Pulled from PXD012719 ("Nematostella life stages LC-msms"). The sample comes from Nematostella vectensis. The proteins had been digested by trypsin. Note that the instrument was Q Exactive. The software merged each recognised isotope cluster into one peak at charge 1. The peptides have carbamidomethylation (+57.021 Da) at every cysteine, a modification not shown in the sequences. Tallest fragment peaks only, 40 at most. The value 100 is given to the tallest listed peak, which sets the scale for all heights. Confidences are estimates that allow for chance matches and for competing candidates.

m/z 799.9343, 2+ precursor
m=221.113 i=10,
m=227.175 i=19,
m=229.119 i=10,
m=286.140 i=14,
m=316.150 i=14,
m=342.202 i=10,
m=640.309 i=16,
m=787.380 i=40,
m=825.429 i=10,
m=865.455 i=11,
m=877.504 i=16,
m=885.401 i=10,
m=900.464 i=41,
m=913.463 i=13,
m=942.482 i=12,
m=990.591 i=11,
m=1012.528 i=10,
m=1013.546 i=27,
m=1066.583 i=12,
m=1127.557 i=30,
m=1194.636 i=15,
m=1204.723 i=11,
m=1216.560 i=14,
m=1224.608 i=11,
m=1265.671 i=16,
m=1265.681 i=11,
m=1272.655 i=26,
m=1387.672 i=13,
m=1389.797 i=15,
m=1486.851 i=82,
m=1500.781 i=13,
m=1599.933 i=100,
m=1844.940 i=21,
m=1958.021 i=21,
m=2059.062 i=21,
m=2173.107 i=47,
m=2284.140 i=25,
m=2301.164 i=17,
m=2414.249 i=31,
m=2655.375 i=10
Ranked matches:
* LLGVSPEELQQALTT | strong, 90%
Formula: C70H119N17O25 | Monoisotopic mass: 1597.8563 Da | Intensity explained: 9% | Bond coverage: 6 of 14 | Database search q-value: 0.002 | Organism: Nematostella vectensis | Observed mass: 1597.854 Da | Order not fixed by the main ion series: G3-E8, L9-Q10
Ion assignments: y2+ (221.11); b2+ (227.18); b8+ (825.43); b10+ (1066.58); b11+ (1194.64); b12+ (1265.67)